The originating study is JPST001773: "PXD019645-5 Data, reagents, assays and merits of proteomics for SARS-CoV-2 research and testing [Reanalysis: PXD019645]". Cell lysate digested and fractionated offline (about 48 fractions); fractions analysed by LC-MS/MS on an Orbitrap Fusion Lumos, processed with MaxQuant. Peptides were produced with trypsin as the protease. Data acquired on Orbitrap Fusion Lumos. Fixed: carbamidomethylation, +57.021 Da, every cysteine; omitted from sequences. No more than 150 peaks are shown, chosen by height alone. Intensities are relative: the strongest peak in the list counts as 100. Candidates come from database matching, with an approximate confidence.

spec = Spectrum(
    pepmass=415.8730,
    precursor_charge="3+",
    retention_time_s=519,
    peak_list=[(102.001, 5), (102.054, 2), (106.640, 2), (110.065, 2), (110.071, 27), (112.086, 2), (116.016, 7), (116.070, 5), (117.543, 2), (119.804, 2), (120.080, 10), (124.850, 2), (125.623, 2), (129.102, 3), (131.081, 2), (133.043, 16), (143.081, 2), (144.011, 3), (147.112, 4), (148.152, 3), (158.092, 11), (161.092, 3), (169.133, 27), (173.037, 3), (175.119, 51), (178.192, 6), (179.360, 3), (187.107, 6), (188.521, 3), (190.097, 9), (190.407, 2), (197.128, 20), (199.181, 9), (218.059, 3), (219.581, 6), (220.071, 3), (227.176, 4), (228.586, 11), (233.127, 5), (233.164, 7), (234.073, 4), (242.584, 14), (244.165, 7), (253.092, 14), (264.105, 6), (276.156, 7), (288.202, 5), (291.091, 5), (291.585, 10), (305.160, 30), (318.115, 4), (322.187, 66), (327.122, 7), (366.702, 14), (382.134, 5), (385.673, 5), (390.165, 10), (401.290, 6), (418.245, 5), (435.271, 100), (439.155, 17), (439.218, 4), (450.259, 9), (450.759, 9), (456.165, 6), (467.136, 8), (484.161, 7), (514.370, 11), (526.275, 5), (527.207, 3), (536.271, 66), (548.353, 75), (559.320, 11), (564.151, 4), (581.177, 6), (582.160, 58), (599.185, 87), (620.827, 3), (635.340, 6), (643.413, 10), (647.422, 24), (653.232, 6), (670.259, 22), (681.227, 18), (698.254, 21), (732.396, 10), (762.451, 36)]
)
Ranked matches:
* CGEHDVLIFR, probability 99%
PTMs: only the fixed ones
Molecular formula: C54H84N16O16S
Mass error: -0.0 ppm
Explained intensity: 60%
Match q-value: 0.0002
Observed mass: 1244.597 Da
Order taken from the database: C1-G2
Annotation:
  175.119 y1
  322.187 y2
  435.271 y3
  548.353 y4
  647.422 y5
  762.451 y6
  450.259 y7²⁺
  218.059 b2
  484.161 b4
  242.584 b4²⁺
  599.185 b5
  698.254 b6
  158.092 y1-NH3
  305.160 y2-NH3
  418.245 y3-NH3
  581.177 b5-H2O
  291.091 b5-H2O²⁺
  133.043 a1
  456.165 a4
  670.259 a6
  199.181 int(LI-CO)
  227.176 int(LI)
  253.092 int(HD)
  382.134 int(EHD)
  439.155 int(GEHD)
  102.054 immonium E
  110.071 immonium H
  112.086 immonium R-NH3
  120.080 immonium F
  450.759 y7²⁺ isotope